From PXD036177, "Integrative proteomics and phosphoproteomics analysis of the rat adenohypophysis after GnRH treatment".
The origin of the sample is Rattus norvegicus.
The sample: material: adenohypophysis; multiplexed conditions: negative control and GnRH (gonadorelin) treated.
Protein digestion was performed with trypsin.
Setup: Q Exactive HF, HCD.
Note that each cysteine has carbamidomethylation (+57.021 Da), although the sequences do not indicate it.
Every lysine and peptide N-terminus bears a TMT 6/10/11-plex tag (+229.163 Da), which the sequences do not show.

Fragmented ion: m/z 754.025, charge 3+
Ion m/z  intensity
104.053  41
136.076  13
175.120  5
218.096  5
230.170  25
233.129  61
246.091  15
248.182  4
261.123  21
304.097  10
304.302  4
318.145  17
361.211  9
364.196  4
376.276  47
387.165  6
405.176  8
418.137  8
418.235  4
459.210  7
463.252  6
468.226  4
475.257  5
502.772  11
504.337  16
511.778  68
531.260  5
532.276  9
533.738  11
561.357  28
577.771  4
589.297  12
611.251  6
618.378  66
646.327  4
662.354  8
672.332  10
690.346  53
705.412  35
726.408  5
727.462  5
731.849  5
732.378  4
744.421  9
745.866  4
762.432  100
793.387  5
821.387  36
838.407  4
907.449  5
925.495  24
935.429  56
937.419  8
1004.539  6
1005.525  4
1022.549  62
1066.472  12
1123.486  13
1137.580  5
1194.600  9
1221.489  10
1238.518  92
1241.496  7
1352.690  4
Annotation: {"imm. M": 104.05, "imm. Y": 136.08, "internal MN-CO": 218.10, "cleaved tag": 230.17, "internal PY-CO": 233.13, "internal MN": 246.09, "internal PY": 261.12, "internal MGD": 304.10, "internal PYG": 318.15, "b1": 361.21, "y1": 376.28, "internal PYGS": 405.18, "internal NMGD": 418.14, "b2": 418.24, "y7++": 463.25, "b3": 475.26, "y8-H2O++": 502.77, "y2": 504.34, "y8++": 511.78, "b4": 532.28, "y3": 561.36, "b5": 589.30, "y4": 618.38, "a6": 662.35, "b6-H2O": 672.33, "b6": 690.35, "y5": 705.41, "y6-H2O": 744.42, "y6": 762.43, "a7": 793.39, "b7": 821.39, "y7": 925.50, "b8": 935.43, "y8-H2O": 1004.54, "y8-NH3": 1005.53, "y8": 1022.55, "b9": 1066.47, "b10": 1123.49, "y9": 1137.58, "y10": 1194.60, "b11-NH3": 1221.49, "b11": 1238.52}
Peptide: MGGGGTMNMGDPYGSGGQK, high
Theoretical neutral mass: 2259.0488 Da | Intensity explained: 90% | Bond coverage: 18 of 18 | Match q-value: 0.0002 | From protein: Splicing factor proline and glutamine rich (Sfpq, A0ABZ3NND6) | Species: Rattus norvegicus | Residues the ladder does not order: none